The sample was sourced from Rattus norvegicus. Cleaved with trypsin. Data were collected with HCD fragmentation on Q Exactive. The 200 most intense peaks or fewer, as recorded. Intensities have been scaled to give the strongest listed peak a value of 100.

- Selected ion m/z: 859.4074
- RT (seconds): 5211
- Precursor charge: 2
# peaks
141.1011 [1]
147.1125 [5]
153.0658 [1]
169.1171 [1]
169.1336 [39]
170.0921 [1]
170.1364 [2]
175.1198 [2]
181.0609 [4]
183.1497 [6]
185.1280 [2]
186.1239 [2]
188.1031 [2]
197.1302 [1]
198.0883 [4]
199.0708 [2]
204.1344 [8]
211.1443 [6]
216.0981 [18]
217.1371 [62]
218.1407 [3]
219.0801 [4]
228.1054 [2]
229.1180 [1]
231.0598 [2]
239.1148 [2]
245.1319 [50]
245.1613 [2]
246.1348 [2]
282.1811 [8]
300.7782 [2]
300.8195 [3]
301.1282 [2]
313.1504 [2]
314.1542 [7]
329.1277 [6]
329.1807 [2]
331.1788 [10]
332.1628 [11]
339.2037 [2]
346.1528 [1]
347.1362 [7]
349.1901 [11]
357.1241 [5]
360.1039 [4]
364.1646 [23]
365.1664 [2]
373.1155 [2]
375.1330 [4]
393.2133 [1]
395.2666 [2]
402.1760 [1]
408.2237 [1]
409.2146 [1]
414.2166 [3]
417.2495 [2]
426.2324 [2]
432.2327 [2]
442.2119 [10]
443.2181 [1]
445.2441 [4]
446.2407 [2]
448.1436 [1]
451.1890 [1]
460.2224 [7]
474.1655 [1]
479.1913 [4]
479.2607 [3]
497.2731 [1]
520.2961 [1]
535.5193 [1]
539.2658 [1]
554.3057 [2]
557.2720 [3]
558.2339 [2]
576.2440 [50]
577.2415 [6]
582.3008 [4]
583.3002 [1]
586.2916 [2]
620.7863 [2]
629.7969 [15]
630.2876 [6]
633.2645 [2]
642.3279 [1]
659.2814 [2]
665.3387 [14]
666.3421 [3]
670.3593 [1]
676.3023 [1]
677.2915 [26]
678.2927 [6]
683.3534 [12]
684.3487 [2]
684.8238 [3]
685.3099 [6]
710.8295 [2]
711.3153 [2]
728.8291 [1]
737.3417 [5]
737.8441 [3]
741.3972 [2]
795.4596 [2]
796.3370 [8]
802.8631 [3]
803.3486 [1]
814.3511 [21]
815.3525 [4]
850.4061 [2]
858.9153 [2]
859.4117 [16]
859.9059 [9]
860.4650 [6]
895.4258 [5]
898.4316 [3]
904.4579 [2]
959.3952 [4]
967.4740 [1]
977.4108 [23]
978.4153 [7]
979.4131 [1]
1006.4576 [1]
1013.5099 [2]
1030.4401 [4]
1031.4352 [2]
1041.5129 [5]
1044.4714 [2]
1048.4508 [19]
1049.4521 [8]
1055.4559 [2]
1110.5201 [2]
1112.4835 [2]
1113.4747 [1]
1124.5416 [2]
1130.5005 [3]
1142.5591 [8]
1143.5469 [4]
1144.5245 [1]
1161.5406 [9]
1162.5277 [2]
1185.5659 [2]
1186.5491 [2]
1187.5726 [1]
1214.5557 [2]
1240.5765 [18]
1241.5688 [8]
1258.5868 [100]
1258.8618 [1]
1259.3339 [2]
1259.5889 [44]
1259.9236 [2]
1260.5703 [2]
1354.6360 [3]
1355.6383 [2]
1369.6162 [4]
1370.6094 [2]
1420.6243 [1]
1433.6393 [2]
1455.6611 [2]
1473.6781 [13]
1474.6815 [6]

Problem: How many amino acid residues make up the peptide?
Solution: 15 residues in total.

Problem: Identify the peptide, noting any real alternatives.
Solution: LMSQPLAYHTPDC(+57.02)GK [confident, 99%]

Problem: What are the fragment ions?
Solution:
1258.5868  y11
217.1371  a2
245.1319  b2
576.2440  y5
1259.5889  y11 isotope
677.2915  y6
364.1646  y3
977.4108  y8
814.3511  y7
1048.4508  y9
216.0981  int SQ
1240.5765  y11-H2O
629.7969  y11++
1473.6781  y13
683.3534  int PLAYHT
332.1628  b3
442.2119  b4-H2O
1161.5406  y10
282.1811  int PLA
204.1344  y2
796.3370  y7-H2O
1049.4521  y9 isotope
1142.5591  b10
978.4153  y8 isotope
314.1542  b3-H2O
347.1362  y3-NH3
460.2224  b4
678.2927  y6 isotope
1474.6815  y13 isotope
211.1443  int PL
685.3099  y12-NH3++
183.1497  int PL-CO
1041.5129  b9
147.1125  y1
737.3417  y13++
1030.4401  y9-H2O
582.3008  int PLAYH
219.0801  int MS
959.3952  y8-H2O
1369.6162  y12-NH3
815.3525  y7 isotope
445.2441  int PLAY
198.0883  int SQ-H2O
479.1913  y4
802.8631  y14++
1354.6360  b12
218.1407  a2 isotope
737.8441  y13++ isotope
557.2720  b5
684.8238  y12-H2O++
1355.6383  b12 isotope
246.1348  b2 isotope
188.1031  int SQ-CO
313.1504  int SQP
659.2814  y6-H2O
620.7863  y11-H2O++
558.2339  y5-H2O
850.4061  precursor-H2O++
239.1148  int HT
186.1239  y2-H2O
904.4579  b8
426.2324  int SQPL
373.1155  int PDC(+57.02)
365.1664  y3 isotope
301.1282  int YH
1370.6094  y12-NH3 isotope
1455.6611  y13-H2O
339.2037  int QPL
1031.4352  y9-H2O isotope
741.3972  b7
185.1280  int LA
979.4131  y8 2nd isotope
728.8291  y13-NH3++
539.2658  b5-H2O
346.1528  y3-H2O
583.3002  int PLAYH isotope
670.3593  b6
443.2181  b4-H2O isotope
402.1760  int YHT
474.1655  int TPDC(+57.02)

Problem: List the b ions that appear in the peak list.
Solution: b2, b3, b4, b5, b6, b7, b8, b9, b10 and b12.

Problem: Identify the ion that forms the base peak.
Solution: m/z 1258.5868 is due to y11, that is, the last 11 residues (PLAYHTPDCGK), charge 1+.

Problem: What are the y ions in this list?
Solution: y1, y2, y3, y4, y5, y6, y7, y8, y9, y10, y11, y13 and y14.